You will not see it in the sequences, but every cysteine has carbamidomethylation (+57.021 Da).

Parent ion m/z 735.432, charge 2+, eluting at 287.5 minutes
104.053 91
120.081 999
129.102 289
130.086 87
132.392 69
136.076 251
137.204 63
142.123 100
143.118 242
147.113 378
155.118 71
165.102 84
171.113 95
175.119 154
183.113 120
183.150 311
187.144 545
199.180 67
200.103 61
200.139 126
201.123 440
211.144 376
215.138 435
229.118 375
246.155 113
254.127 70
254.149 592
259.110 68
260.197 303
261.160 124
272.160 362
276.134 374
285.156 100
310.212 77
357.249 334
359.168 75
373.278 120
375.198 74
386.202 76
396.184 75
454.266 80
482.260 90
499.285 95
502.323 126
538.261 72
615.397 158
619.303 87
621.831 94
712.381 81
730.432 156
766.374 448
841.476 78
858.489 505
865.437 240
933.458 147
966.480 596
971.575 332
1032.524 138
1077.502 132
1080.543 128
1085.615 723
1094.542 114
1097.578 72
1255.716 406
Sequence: ITGINLQDIEIIK
Match probability: 99%
Modifications: none
Bonds covered: 11 of 12
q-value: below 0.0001
Protein match: Saccharopine dehydrogenase NADP binding domain-containing protein (TRIADDRAFT_63283, B3RVT4)
Protein positions: 60-72
Measured neutral mass: 1468.849 Da
Residues the ladder does not order: I1-T2
Peak assignments: 129.102 = y1-H2O+, 130.086 = y1-NH3+, 143.118 = internal GI-CO, 147.113 = y1+, 171.113 = internal GI, 187.144 = a2+, 215.138 = b2+, 254.149 = b3-H2O+, 260.197 = y2+, 272.160 = b3+, 285.156 = internal GIN, 373.278 = y3+, 386.202 = internal TGIN, 482.260 = b5-NH3+, 499.285 = b5+, 502.323 = y4+, 615.397 = y5+, 730.432 = y6+, 858.489 = y7+, 971.575 = y8+, 1080.543 = b10-NH3+, 1085.615 = y9+, 1097.578 = b10+, 1255.716 = y11+
Likely co-fragmented peptide: DLFQTVDLYEAR, charge 2, m/z 735.37; its peaks: 175.119 = y1+, 229.118 = b2+, 246.155 = y2+, 375.198 = y3+, 538.261 = y4+, 766.374 = y6+, 865.437 = y7+, 966.480 = y8+, 1094.542 = y9+

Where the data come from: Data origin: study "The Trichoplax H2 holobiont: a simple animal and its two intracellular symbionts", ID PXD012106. The sample material stems from Trichoplax sp. H2. Experimental condition: material: whole animals. The protease used was trypsin. Spectra were acquired by HCD fragmentation; the instrument was Q Exactive.